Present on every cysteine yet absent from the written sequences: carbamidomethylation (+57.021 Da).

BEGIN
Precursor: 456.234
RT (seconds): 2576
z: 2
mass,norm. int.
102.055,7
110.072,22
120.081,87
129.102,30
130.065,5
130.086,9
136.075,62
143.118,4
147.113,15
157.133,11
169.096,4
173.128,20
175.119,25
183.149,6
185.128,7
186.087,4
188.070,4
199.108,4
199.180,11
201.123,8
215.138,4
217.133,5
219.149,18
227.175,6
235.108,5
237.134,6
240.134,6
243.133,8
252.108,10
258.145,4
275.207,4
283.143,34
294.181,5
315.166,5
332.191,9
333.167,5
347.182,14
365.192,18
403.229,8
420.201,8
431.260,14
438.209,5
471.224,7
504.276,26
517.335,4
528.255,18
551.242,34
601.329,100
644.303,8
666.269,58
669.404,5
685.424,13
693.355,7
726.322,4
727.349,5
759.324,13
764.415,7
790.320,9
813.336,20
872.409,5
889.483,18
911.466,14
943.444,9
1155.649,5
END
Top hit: YFPTIDR
Reliability: strong, 85%
Close rivals: other (very weak, 15%)
Calculated mass: 910.4549 Da | Order not shown by the fragments: Y1-F2, I5-D6
Explained peaks: 120.08 is Imm-F; 136.08 is Imm-Y; 175.12 is y1; 283.14 is a2; 403.23 is y3; 504.28 is y4; 601.33 is y5; 911.47 is p
Probable second peptide in the scan: HNIYM[Oxidation]DFVGQK (3+, m/z 456.55): 147.11 is y1; 252.11 is b2; 332.19 is y3; 365.19 is b3; 431.26 is y4; 528.26 is b4; 693.36 is y6; 790.32 is b6

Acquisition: The analysed material came from Schistosoma mansoni. Sample details: material: esophageal fragment of adult worm; time: adult, 45 days after mouse infection. Cleavage enzyme: trypsin. The spectra were recorded on Q Exactive HF.